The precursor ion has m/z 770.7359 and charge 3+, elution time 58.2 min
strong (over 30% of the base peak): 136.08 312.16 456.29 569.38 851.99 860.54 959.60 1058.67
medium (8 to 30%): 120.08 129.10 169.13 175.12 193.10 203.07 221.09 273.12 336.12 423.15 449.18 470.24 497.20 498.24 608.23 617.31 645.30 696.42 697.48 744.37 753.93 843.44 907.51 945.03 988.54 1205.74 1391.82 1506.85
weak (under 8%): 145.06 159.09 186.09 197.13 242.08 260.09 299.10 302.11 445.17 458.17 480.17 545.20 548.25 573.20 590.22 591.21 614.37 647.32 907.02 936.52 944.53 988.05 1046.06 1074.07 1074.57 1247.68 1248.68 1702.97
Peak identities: 120.08 F immonium | 136.08 Y immonium | 145.06 int(SG) | 159.09 W immonium | 169.13 int(PV-CO) | 175.12 y1 | 186.09 int(GQ) | 193.10 a2 | 197.13 int(PV) | 203.07 int(DS) | 221.09 b2 | 242.08 int(GDS-H2O) | 260.09 int(GDS) | 273.12 int(SGQ) | 302.11 int(DW) | 312.16 int(PVD) | 336.12 b3 | 449.18 int(DWF) | 456.29 y4 | 480.17 b5 | 498.24 int(PVDW) | 548.25 int(VDWF) | 569.38 y5 | 590.22 b6-H2O | 591.21 b6-NH3 | 608.23 b6 | 645.30 int(PVDWF) | 696.42 y11++ | 697.48 y6 | 744.37 int(PVDWFV) | 753.93 y12++ | 851.99 y14++ | 860.54 y7 | 907.02 y15-H2O++ | 944.53 y16++ | 945.03 y16++ isotope | 959.60 y8 | 988.05 y17++ | 1058.67 y9 | 1074.07 y19++ | 1074.57 y19++ isotope | 1205.74 y10 | 1391.82 y11 | 1506.85 y12 | 1702.97 y14
Putative peptide: YGDSGQPVDWFVVYKLPALR, probability 0.99
Modified residues: none; Monoisotopic mass: 2309.1845 Da; Matched intensity: 85%; Bonds covered: 16 of 19; Protein: Deoxyribonuclease-2-alpha (DNASE2, O00115); Species: Homo sapiens; Residues whose order the peaks leave open: P7-V8, P17-L19

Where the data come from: The origin of the sample is Homo sapiens. These are HCD spectra.